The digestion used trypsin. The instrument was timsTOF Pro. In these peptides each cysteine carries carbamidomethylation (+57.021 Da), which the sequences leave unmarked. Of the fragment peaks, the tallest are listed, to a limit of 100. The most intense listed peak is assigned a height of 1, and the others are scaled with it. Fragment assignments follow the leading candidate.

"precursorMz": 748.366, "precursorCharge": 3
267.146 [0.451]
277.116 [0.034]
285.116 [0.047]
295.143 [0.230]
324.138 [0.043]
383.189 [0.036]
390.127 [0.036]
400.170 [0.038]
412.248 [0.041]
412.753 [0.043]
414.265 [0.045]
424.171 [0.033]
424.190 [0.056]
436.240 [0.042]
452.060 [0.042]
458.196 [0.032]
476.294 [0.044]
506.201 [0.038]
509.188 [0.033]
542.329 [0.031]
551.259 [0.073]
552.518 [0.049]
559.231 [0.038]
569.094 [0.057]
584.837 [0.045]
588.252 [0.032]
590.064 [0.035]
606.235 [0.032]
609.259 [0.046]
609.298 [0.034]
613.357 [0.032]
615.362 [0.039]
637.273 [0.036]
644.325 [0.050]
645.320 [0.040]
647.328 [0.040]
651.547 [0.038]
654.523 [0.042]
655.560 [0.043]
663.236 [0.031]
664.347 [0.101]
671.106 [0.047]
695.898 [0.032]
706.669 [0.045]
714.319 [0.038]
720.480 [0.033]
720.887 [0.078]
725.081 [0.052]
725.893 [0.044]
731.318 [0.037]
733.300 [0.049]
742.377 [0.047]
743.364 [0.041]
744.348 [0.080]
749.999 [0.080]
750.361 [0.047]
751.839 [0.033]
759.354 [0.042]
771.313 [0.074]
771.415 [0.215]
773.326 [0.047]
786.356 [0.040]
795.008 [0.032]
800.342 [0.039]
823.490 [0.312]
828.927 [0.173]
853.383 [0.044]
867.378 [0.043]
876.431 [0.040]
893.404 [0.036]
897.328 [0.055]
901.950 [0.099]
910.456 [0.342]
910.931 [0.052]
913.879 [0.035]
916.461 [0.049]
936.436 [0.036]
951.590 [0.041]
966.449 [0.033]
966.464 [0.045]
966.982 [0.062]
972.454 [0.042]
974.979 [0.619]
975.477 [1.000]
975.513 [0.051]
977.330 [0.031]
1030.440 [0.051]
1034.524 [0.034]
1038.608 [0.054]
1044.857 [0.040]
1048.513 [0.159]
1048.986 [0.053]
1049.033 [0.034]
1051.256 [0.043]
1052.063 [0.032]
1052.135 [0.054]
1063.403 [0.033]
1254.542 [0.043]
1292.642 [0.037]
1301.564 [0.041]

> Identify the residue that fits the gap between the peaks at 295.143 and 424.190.
The gap comes to 129.047. The residue that fits is glutamine (Q) with deamidation, residue mass 129.043.

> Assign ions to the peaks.
414.265: y4
542.329: y5 +Q
613.357: y6 +A
823.490: y8 +PL
412.248: y8^2+
951.590: y9 +K
476.294: y9^2+
1038.608: y10 +S
664.347: y12^2+ +CE
720.887: y13^2+ +L
771.415: y14^2+ +T
828.927: y15^2+ +D
910.456: y16^2+ +Y
974.979: y17^2+ +Q(deam)
1048.513: y18^2+ +F
295.143: b2 +FF
424.190: b3 +Q(deam)
1048.986: b18^2+
901.950: y16-NH3^2+
966.464: y17-NH3^2+
267.146: a2
742.377: parent-H2O^3+
277.116: FQ(deam) internal
412.753: y8^2+ iso1
975.477: y17^2+ iso1

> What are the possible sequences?
1) FFQ(deam)YDTLCESKPLAQGPLK (near certain, 99%)

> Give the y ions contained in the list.
y4, y5, y6, y8, y9, y10, y12, y13, y14, y15, y16, y17 and y18.

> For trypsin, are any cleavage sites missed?
There are none.